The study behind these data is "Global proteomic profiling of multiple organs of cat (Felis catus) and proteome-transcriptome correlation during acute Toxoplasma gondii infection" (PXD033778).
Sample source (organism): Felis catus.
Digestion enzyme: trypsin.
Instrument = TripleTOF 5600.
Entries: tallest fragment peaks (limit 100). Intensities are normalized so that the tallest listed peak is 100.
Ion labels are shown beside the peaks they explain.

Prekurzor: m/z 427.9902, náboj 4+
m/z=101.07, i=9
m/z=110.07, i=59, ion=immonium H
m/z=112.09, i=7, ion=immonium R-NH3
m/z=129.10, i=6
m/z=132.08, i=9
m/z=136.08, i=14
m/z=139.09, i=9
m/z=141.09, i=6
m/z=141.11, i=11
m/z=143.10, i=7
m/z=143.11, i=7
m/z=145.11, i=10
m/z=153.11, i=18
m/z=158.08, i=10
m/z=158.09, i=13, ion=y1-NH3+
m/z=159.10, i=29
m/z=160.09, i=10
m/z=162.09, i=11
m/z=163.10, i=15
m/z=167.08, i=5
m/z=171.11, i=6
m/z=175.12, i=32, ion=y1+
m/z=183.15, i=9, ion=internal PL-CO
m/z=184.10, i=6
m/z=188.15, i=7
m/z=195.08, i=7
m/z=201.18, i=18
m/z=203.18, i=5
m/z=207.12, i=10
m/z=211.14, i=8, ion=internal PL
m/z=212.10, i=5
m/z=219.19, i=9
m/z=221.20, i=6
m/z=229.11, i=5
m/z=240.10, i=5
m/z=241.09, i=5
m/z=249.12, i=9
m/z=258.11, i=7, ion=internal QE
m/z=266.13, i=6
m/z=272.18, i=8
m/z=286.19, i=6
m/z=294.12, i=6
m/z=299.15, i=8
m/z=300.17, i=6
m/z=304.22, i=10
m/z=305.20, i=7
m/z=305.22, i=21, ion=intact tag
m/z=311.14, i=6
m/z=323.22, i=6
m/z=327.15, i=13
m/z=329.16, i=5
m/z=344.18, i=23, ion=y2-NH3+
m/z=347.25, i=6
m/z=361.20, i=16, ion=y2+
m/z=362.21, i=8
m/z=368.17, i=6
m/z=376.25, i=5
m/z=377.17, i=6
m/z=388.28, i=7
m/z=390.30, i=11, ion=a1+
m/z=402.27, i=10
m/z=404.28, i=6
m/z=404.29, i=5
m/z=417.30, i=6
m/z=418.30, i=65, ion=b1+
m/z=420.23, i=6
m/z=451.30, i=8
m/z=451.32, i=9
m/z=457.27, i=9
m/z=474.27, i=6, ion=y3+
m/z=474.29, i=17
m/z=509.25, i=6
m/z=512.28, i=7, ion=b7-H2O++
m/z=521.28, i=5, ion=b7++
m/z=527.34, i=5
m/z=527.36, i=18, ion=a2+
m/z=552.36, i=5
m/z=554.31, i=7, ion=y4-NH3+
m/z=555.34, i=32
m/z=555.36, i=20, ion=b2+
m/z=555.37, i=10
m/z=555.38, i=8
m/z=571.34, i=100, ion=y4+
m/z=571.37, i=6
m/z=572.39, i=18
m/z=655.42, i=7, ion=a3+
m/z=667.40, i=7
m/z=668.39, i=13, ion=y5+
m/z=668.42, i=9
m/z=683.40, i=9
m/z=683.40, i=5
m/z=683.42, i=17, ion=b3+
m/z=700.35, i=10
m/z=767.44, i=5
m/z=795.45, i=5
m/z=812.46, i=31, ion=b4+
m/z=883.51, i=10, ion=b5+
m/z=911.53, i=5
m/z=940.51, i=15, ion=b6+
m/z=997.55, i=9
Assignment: (itraq8)-LHQEAGTPPLWR
ID confidence: 99%
Not ruled out: -
Modified residues: an iTRAQ 8-plex tag on the N-terminus | Elemental formula: C71[13C]7H121N22[15N]O20 | Calculated mass: 1707.9363 Da | Matched intensity: 45% | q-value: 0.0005 | Source protein: Adenosine deaminase RNA specific (ADAR, A0ABI7YZ95) | Residues: 182-193 | Organism: Felis catus | Order not fixed by the main ion series: none